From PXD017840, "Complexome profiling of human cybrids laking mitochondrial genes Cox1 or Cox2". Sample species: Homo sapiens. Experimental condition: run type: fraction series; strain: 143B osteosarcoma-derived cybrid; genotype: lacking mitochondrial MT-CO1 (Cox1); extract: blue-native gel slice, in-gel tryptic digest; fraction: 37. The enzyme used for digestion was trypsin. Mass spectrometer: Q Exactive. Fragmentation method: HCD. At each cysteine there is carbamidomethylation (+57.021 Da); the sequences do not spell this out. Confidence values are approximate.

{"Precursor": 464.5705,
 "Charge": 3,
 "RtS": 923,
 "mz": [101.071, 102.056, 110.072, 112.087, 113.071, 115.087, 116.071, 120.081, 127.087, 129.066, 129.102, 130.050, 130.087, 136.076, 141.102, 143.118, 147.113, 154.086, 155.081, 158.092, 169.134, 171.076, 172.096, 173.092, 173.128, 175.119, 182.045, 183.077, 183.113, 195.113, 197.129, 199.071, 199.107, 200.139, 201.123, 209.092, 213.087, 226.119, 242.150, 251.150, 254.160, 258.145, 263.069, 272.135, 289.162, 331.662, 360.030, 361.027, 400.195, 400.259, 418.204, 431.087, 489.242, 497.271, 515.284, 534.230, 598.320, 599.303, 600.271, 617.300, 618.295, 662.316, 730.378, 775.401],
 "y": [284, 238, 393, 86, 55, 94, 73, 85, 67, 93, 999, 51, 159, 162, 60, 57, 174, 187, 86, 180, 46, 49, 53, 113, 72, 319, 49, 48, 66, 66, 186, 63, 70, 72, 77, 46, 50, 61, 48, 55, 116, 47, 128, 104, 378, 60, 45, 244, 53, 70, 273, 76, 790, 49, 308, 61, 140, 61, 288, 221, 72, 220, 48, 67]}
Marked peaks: {"y1": 175.119, "y3": 289.162, "y4": 418.204, "y5": 489.242, "y6": 617.300, "y7": 730.378, "b2": 200.139, "b4": 400.259, "b5": 515.284, "b5²⁺": 258.145, "b6": 662.316, "b6²⁺": 331.662, "b7": 775.401, "y1-NH3": 158.092, "y3-NH3": 272.135, "y4-H2O": 400.195, "y6-NH3": 600.271, "b2-NH3": 183.113, "b5-H2O": 497.271, "b6-CH4SO": 598.320, "Imm-Q": 101.071, "Imm-E": 102.056, "Imm-R-NH3": 112.087}
Leading candidate: KATVDM(ox)LQAEGGR (very high)
PTMs: oxidation on M6; Calculated monoisotopic mass: 1390.6875 Da; Bonds covered: 9 of 12; Species: Homo sapiens; Precursor neutral mass: 1390.690 Da; Order taken from the database: K1-A2, T3-V4